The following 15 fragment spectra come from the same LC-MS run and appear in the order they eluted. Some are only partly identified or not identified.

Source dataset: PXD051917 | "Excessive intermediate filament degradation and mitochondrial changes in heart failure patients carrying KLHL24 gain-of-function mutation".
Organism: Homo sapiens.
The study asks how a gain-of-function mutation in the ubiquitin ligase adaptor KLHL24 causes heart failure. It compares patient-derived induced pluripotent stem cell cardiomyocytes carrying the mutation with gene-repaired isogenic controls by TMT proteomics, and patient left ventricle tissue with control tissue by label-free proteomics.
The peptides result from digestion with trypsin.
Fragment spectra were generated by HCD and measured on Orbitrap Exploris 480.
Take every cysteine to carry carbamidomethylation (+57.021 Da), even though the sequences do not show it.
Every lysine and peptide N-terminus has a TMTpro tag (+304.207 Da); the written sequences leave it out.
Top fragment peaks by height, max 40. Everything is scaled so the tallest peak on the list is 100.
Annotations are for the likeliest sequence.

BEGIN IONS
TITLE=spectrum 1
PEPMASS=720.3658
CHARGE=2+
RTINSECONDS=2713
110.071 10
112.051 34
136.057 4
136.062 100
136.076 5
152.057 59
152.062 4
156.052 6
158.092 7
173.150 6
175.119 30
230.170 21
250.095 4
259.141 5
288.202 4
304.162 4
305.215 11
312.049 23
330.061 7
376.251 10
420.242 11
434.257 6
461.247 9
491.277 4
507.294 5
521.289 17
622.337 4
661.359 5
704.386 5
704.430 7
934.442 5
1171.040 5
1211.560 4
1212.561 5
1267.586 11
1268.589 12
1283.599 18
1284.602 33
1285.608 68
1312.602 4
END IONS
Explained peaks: 175.119 (y1), 305.215 (tag ion), 376.251 (b1), 461.247 (y4), 158.092 (y1-NH3), 507.294 (b2), 704.386 (b4-H2O), 259.141 (y2-NH3)
Best candidate: AMNTQENATR - good
Neutral mass: 1438.717 Da
Stretches of unproven order: N3-E6, N7-T9

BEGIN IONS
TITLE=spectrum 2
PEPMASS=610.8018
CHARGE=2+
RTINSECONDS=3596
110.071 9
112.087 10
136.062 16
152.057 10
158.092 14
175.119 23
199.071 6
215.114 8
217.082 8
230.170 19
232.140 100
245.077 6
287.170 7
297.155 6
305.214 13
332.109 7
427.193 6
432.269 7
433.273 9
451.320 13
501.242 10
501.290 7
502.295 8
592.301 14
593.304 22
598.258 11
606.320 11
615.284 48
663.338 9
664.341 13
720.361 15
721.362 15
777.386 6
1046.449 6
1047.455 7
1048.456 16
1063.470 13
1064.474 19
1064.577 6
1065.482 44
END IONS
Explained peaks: 232.140 (y2), 615.284 (y6), 175.119 (y1), 720.361 (b3), 158.092 (y1-NH3), 305.214 (tag ion), 598.258 (y6-NH3), 606.320 (b2), 112.087 (imm(R-NH3)), 501.242 (y5), 215.114 (y2-NH3), 777.386 (b4), 427.193 (y4-NH3)
Best candidate: WDNGPDGR - firm
Neutral mass: 1219.589 Da
Stretches of unproven order: W1-D2, P5-D6

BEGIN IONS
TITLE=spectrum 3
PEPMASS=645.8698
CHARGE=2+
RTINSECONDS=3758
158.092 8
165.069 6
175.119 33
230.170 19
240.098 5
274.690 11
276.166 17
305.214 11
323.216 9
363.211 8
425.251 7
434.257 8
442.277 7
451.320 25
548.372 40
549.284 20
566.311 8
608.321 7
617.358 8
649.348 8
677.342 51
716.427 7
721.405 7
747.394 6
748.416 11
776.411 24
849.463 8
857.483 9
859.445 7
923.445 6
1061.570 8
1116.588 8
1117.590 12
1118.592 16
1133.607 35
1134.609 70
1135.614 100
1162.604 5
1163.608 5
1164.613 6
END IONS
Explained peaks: 175.119 (y1), 305.214 (tag ion), 857.483 (y8), 849.463 (b5), 434.257 (b1), 158.092 (y1-NH3), 608.321 (b3), 425.251 (y4-NH3), 442.277 (y4), 721.405 (b4)
Best candidate: ESSLQPAVR - good
Neutral mass: 1289.725 Da
Stretches of unproven order: P6-V8

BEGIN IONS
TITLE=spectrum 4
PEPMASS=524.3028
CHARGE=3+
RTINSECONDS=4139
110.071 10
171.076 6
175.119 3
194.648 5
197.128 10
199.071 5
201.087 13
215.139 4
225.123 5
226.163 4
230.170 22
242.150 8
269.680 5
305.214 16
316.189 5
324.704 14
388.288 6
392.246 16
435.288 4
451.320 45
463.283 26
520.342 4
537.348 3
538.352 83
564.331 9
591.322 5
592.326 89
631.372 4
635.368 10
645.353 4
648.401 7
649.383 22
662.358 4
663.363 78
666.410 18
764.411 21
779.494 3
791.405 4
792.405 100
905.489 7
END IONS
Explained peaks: 792.405 (b5), 592.326 (b3), 538.352 (y2), 663.363 (b4), 451.320 (y1), 463.283 (b2), 649.383 (y3-NH3), 764.411 (a5), 666.410 (y3), 305.214 (tag ion), 392.246 (b1), 324.704 (y3-H2O 2+), 201.087 (internal AE), 635.368 (a4), 564.331 (a3), 242.150 (internal LQ), 648.401 (y3-H2O), 905.489 (b6), 269.680 (y2 2+), 520.342 (y2-H2O), 226.163 (y1 2+), 435.288 (a2), 645.353 (b4-H2O), 779.494 (y4)
Best candidate: SAEAELQSK - firm
Neutral mass: 1569.887 Da
Stretches of unproven order: none

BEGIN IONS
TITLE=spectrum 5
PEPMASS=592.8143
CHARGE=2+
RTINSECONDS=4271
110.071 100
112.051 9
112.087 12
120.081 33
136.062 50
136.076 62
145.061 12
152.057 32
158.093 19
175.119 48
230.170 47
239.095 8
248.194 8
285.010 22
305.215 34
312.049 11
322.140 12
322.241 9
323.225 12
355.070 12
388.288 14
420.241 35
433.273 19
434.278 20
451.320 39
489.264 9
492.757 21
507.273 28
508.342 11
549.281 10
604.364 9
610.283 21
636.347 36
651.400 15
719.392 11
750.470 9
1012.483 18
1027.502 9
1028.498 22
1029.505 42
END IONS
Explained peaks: 175.119 (y1), 636.347 (y6), 305.215 (tag ion), 120.081 (imm(F)), 158.093 (y1-NH3), 112.087 (imm(R-NH3)), 719.392 (b4), 549.281 (b2)
Best candidate: EDLGFSGR - good
Neutral mass: 1183.614 Da
Stretches of unproven order: E1-D2, L3-G4, F5-G7

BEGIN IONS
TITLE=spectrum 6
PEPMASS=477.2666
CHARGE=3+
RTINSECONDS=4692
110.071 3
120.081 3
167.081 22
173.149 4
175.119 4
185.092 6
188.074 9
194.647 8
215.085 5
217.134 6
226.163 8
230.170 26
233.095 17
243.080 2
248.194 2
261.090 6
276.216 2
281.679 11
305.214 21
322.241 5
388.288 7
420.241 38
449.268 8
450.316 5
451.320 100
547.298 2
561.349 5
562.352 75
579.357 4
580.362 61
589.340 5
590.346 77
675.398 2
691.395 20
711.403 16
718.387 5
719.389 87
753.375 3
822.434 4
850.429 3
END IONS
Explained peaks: 451.320 (y1), 719.389 (b4), 590.346 (b3), 562.352 (a3), 580.362 (y2), 420.241 (b1), 305.214 (tag ion), 691.395 (a4), 233.095 (internal EM-CO), 711.403 (y3), 281.679 (y2-H2O 2+), 449.268 (a2), 226.163 (y1 2+), 261.090 (internal EM), 822.434 (y4-H2O), 850.429 (b5), 243.080 (internal EM-H2O)
Best candidate: DGLEMEK - firm
Neutral mass: 1428.778 Da
Stretches of unproven order: G2-L3

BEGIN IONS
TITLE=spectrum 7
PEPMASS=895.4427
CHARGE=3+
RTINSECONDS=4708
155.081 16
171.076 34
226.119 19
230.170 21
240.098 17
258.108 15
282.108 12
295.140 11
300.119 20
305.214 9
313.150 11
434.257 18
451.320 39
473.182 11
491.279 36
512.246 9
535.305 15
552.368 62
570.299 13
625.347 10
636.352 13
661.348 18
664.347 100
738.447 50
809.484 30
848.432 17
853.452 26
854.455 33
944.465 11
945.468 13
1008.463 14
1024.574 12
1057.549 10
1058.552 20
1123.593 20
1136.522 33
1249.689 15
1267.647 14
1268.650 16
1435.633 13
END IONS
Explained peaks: 664.347 (b3), 552.368 (y2), 738.447 (y3), 451.320 (y1), 1136.522 (b7), 809.484 (y4), 300.119 (internal PSD), 226.119 (internal QP), 434.257 (b1), 848.432 (b5), 155.081 (internal PG), 535.305 (b2), 1249.689 (y9), 1008.463 (b6), 1435.633 (b10), 636.352 (a3), 282.108 (internal PSD-H2O), 1024.574 (y6), 313.150 (internal QPS), 295.140 (internal QPS-H2O), 473.182 (internal PSCQ), 625.347 (y9 2+), 305.214 (tag ion), 512.246 (internal PGASQA)
Best candidate: ETEPSCQPSDPGASQAWTK - firm
Neutral mass: 2683.306 Da
Stretches of unproven order: P4-S5, P8-D10, P11-A13, S14-Q15

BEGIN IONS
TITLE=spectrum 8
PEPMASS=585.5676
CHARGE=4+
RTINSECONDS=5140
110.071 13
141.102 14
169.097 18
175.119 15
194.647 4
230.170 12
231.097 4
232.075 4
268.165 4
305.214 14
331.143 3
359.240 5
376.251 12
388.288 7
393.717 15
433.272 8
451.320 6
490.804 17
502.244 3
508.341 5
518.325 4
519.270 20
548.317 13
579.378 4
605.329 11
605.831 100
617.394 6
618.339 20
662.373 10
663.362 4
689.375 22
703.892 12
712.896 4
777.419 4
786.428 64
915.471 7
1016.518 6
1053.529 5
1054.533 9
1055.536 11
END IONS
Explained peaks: 605.831 (b6 2+), 786.428 (y7), 689.375 (y6), 618.339 (y5), 519.270 (y4), 169.097 (internal PA), 490.804 (b4 2+), 393.717 (y7 2+), 175.119 (y1), 141.102 (internal PA-CO), 305.214 (tag ion), 548.317 (b5 2+), 703.892 (b8-H2O 2+), 376.251 (b1), 662.373 (b7 2+), 433.272 (b2), 915.471 (y8), 1016.518 (y9), 359.240 (y3), 232.075 (internal CA), 268.165 (internal PAV), 777.419 (b9 2+), 663.362 (internal DKD), 231.097 (internal TE), 712.896 (b8 2+), 331.143 (internal AVC), 502.244 (y4-NH3)
Best candidate: AGDKDDITEPAVCALR - firm
Neutral mass: 2338.241 Da
Stretches of unproven order: D3-K4, A14-L15

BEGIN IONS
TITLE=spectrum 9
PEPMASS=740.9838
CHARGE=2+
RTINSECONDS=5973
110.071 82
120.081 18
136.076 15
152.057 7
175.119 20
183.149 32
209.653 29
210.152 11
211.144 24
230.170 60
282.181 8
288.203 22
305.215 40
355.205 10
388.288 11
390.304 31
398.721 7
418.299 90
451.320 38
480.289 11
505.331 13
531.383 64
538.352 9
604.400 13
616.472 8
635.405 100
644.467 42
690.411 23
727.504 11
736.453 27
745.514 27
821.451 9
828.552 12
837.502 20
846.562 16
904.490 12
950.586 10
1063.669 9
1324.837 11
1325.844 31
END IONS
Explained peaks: 635.405 (y3), 418.299 (b1), 531.383 (b2), 644.467 (b3), 305.215 (tag ion), 451.320 (y1), 390.304 (a1), 736.453 (y4), 745.514 (b4), 837.502 (y5), 846.562 (b5), 828.552 (b5-H2O), 727.504 (b4-H2O), 950.586 (y6), 538.352 (y2), 1063.669 (y7), 616.472 (a3)
Best candidate: LLLTTPSK - firm
Neutral mass: 1479.953 Da
Stretches of unproven order: none

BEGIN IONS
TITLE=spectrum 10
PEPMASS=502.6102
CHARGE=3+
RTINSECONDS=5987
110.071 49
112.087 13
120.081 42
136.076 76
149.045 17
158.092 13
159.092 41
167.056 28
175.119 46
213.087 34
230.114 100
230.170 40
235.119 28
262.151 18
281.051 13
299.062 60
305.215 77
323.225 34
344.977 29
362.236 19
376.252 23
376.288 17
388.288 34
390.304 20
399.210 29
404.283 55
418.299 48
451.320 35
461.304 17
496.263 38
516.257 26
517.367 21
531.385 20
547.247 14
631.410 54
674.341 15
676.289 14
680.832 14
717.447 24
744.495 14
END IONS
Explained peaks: 305.215 (tag ion), 418.299 (b1), 175.119 (y1), 717.447 (b4), 390.304 (a1), 531.385 (b2), 547.247 (y4), 676.289 (y5), 112.087 (imm(R-NH3)), 158.092 (y1-NH3)
Best candidate: ILADLEEENR - firm
Neutral mass: 1504.809 Da
Stretches of unproven order: A3-D4, E7-N9

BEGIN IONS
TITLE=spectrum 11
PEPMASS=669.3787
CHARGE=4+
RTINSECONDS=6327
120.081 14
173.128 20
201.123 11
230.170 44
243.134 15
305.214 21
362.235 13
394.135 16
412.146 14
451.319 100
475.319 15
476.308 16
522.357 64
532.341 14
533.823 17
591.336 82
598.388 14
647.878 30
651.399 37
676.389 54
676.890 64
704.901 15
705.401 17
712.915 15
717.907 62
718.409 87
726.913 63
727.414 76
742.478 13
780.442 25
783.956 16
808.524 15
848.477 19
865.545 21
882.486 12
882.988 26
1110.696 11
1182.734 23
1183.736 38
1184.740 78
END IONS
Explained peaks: 451.319 (y1), 718.409 (b8-H2O 2+ M+1), 591.336 (b5 2+), 727.414 (b8 2+ M+1), 522.357 (y2), 676.890 (b7 2+ M+1), 726.913 (b8 2+), 717.907 (b8-H2O 2+), 676.389 (b7 2+), 651.399 (y3), 647.878 (b6 2+), 882.988 (b11-H2O 2+ M+1), 780.442 (y4), 305.214 (tag ion), 173.128 (internal SL-CO), 533.823 (b4 2+), 476.308 (b3 2+), 243.134 (internal IE), 882.486 (b11-H2O 2+), 201.123 (internal SL)
Best candidate: KVDDDLGTIESLEEAK - firm
Neutral mass: 2673.486 Da
Stretches of unproven order: K1-D3, I9-L12

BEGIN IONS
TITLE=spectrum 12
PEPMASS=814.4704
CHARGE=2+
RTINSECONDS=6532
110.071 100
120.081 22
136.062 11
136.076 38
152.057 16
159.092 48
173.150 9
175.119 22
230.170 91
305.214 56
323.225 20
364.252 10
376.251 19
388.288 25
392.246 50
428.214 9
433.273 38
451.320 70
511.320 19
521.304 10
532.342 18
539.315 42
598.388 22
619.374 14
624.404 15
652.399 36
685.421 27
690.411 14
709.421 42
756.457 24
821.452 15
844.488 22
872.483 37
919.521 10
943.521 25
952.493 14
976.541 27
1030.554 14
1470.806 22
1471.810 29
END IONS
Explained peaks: 451.320 (y1), 305.214 (tag ion), 392.246 (b1), 709.421 (b4), 539.315 (b2), 136.076 (imm(Y)), 872.483 (b5), 652.399 (b3), 685.421 (y3), 976.541 (y6), 943.521 (b6), 756.457 (y4), 844.488 (a5), 598.388 (y2), 120.081 (imm(F)), 511.320 (a2), 624.404 (a3), 1030.554 (b7), 364.252 (a1), 919.521 (y5), 521.304 (b2-H2O)
Best candidate: SFLGYASFK - firm
Neutral mass: 1626.926 Da
Stretches of unproven order: none

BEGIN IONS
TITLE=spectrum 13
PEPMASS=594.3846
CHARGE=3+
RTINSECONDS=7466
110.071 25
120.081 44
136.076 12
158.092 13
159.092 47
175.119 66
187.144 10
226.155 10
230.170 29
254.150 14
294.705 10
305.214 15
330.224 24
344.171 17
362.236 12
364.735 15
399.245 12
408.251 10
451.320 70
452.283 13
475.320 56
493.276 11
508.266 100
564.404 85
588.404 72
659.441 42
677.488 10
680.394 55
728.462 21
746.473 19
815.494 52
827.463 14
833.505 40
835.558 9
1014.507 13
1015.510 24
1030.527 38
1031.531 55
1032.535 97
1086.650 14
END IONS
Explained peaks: 564.404 (y2), 588.404 (b3), 451.320 (y1), 475.320 (b2), 815.494 (b6-H2O), 659.441 (b4), 833.505 (b6), 728.462 (b5-H2O), 746.473 (b5), 305.214 (tag ion), 1086.650 (b9-H2O), 362.236 (b1), 677.488 (y3), 835.558 (y5)
Best candidate: GIIASSIGTILK - firm
Neutral mass: 1780.132 Da
Stretches of unproven order: G8-T9

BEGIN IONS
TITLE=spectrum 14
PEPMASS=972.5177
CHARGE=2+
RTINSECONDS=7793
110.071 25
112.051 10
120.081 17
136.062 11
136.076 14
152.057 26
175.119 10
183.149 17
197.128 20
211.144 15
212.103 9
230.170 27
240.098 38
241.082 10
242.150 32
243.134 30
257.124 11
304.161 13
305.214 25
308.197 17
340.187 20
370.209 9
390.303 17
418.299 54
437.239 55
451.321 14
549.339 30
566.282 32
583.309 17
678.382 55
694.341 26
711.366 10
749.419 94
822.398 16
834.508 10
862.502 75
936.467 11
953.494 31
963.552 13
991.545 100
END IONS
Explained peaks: 991.545 (b6), 749.419 (b4), 862.502 (b5), 437.239 (internal LEPP), 678.382 (b3), 418.299 (b1), 242.150 (y2-H2O), 566.282 (internal PPLEE), 953.494 (y8), 243.134 (y2-NH3), 549.339 (b2), 694.341 (internal PPLEEQ), 305.214 (tag ion), 340.187 (internal LEP), 183.149 (internal PL-CO), 308.197 (internal PPL), 390.303 (a1), 211.144 (internal PL), 963.552 (a6), 936.467 (y8-NH3), 257.124 (internal QQ), 834.508 (a5), 370.209 (y3-H2O)
Best candidate: LMEALEPPLEEQQI - good
Neutral mass: 1943.021 Da
Stretches of unproven order: P7-I14

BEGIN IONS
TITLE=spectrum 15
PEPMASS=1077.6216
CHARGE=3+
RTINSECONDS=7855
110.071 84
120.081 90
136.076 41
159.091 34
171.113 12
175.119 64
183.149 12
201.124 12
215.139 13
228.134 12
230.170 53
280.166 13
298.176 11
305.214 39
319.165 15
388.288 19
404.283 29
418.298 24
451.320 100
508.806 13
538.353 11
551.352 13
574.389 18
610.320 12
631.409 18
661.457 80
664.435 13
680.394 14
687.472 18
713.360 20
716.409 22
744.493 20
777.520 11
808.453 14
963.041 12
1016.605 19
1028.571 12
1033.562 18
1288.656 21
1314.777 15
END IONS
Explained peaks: 451.320 (y1), 120.081 (imm(F)), 305.214 (tag ion), 404.283 (b1), 551.352 (b2), 963.041 (b12 2+), 538.353 (y2)
Best candidate: VFPDKEVMLDAALALAAEISSK - tentative
Neutral mass: 3229.843 Da